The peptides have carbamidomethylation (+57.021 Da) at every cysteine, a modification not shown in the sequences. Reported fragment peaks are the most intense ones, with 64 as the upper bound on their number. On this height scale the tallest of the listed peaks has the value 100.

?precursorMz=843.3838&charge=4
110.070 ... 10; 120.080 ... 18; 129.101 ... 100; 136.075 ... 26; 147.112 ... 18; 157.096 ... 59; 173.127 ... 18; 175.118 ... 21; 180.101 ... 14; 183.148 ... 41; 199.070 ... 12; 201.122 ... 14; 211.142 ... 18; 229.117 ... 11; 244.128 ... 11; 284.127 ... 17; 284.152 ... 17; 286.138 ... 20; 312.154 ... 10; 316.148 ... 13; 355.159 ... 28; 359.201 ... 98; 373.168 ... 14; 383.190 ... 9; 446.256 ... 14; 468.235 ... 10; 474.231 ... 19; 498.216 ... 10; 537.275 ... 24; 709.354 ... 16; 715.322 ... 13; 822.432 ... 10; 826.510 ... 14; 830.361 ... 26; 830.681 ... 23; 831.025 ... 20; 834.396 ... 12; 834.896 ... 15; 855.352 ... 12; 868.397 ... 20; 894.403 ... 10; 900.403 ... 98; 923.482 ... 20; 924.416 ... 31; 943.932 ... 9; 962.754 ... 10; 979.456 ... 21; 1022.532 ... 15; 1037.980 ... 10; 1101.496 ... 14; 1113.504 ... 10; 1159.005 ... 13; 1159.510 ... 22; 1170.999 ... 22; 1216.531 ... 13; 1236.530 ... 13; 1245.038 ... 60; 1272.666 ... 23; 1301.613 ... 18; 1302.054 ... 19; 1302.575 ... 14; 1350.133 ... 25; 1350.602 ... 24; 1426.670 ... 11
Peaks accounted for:
y1 +R: 175.118
y3 +PS: 359.201
y4 +D: 474.231
y7 +EHD: 855.352
y12(2+): 715.322
y16(2+): 943.932
y17(2+) +A: 979.456
y19(2+) +ED: 1101.496
y20(2+) +D: 1159.005
y21(2+) +D: 1216.531
y22(2+) +G: 1245.038
y22(3+): 830.361
y24(3+) +PI: 900.403
b2 +GV: 157.096
b3 +E: 286.138
b4 +S: 373.168
y22-17(2+): 1236.530
b4-18: 355.159
b5-18: 468.235
a2: 129.101
internal-SI-28: 173.127
internal-PI-28: 183.148
internal-SI: 201.122
internal-PI: 211.142
internal-VE: 229.117
internal-VES: 316.148
internal-PIGD: 383.190
internal-PIGDD: 498.216
imm(H): 110.070
imm(F): 120.080
y20(2+) M+1: 1159.510
ID: GVESIDAPIGDDEDATKLDFVRGDEHDDPSR (prob. 0.90)
Precursor error: -5.1 ppm; Backbone bonds with an ion: 15 of 30; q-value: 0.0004; Neutral mass: 3369.506 Da

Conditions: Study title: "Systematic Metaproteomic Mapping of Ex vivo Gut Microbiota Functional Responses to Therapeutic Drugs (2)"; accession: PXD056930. Recorded for this sample: organism: human gut metagenome; material: feces (ex vivo cultured gut microbiota). Peptides were produced with trypsin as the protease. Spectra were recorded on Orbitrap Exploris 480 using HCD fragmentation.